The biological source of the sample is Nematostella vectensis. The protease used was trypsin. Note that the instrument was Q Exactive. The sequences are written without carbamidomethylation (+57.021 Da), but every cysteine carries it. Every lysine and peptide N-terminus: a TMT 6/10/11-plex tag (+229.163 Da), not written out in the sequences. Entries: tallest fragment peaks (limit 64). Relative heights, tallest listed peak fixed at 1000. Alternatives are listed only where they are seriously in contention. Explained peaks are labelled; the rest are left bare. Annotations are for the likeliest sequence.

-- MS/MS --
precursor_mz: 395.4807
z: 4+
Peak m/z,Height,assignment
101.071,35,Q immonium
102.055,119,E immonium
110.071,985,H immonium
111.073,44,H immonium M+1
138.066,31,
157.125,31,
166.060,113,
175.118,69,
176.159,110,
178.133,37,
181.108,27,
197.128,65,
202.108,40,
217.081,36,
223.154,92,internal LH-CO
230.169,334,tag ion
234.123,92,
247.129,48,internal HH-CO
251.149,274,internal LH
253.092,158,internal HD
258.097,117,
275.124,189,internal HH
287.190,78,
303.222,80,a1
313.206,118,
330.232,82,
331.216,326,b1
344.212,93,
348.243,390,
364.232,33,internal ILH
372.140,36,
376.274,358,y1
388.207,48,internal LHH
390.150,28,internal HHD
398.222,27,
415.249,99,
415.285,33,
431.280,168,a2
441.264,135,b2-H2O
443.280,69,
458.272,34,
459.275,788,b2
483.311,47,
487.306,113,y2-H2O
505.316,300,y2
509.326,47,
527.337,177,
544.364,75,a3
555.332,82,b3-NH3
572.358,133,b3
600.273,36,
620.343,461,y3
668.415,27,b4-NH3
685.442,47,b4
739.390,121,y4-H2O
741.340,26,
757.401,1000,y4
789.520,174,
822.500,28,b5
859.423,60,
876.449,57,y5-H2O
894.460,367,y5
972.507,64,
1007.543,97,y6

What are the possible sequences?
TQILHHDEK
Chance of being right: 99%

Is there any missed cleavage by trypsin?
None.